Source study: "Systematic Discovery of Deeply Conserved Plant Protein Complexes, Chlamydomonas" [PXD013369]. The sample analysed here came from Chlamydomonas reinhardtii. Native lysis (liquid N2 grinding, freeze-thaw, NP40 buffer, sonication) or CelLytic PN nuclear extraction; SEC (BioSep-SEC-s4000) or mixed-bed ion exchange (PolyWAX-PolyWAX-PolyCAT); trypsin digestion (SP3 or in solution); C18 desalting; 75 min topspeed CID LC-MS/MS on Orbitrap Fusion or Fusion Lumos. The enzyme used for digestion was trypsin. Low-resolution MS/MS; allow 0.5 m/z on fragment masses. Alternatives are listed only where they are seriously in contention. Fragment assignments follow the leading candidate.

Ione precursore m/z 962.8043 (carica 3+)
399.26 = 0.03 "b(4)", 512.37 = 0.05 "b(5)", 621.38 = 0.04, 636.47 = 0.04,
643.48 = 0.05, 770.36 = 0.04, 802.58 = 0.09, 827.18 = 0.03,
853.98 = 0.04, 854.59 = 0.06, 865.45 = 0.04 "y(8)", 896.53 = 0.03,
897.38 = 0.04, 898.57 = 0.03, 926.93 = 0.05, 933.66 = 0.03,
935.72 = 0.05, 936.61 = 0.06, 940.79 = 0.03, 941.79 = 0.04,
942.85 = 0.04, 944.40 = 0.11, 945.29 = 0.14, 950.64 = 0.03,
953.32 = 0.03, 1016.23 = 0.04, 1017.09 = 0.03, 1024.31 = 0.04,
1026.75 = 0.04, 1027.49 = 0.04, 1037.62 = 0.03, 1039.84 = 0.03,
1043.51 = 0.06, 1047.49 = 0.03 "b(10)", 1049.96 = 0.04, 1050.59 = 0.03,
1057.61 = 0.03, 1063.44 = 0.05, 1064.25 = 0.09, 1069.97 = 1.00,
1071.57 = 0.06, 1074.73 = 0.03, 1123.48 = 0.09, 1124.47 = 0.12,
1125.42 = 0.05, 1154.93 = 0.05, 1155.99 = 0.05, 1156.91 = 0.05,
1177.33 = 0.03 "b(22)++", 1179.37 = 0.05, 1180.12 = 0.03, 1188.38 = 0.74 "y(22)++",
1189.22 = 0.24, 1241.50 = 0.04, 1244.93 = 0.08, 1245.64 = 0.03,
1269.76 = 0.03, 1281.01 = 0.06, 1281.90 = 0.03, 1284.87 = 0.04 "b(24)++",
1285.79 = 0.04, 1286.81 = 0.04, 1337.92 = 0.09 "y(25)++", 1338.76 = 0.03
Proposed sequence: VLDALPTEAHPMTQLSM[Oxidation]GIM[Oxidation]ALQSGSR (prob. 75%); VLDALPTEAHPM[Oxidation]TQLSMGIM[Oxidation]ALQSGSR (prob. 10%)
Same sequence; the site is what is uncertain.
Measured neutral mass: 2885.391 Da